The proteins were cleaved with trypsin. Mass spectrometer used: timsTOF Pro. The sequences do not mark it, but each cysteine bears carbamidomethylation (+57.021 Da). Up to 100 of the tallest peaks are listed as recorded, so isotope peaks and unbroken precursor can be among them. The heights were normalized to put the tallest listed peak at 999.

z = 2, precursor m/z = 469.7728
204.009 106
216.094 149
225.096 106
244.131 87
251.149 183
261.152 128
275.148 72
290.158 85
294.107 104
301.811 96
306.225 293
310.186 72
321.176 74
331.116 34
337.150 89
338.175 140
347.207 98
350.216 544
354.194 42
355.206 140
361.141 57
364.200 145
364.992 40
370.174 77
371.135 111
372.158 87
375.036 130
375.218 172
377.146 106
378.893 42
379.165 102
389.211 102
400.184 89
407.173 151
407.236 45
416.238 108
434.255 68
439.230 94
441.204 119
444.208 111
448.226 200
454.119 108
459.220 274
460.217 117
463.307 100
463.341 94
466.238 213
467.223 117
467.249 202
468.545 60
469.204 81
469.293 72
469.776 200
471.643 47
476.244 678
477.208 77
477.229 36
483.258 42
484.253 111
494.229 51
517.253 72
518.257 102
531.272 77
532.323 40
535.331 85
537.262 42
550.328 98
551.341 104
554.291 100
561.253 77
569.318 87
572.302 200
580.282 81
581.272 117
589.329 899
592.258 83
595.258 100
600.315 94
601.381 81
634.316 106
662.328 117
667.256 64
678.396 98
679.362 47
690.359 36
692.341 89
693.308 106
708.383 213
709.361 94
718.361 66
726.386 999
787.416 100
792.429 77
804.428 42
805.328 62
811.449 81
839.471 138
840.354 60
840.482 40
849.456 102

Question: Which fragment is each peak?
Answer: 261.152 [y2 +NK] | 389.211 [y3 +Q] | 476.244 [y4 +S] | 589.329 [y5 +L] | 726.386 [y6 +H] | 839.471 [y7 +L] | 350.216 [b3 +VLH] | 463.307 [b4 +L] | 550.328 [b5 +S] | 678.396 [b6 +Q] | 792.429 [b7 +N] | 244.131 [y2-NH3] | 459.220 [y4-NH3] | 572.302 [y5-NH3] | 708.383 [y6-H2O] | 709.361 [y6-NH3] | 532.323 [b5-H2O] | 469.776 [p^2] | 466.238 [int(HLSQ)] | 840.482 [y7 13C]

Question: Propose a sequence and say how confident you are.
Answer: VLHLSQNK
Reliability: 99%

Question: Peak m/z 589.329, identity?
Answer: m/z 589.329 = y5; the last 5 residues (LSQNK), charge 1+.

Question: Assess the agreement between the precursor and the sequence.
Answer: Calculated m/z: 469.7745; error: -3.7 ppm.

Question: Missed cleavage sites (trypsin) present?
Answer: No missed cleavages.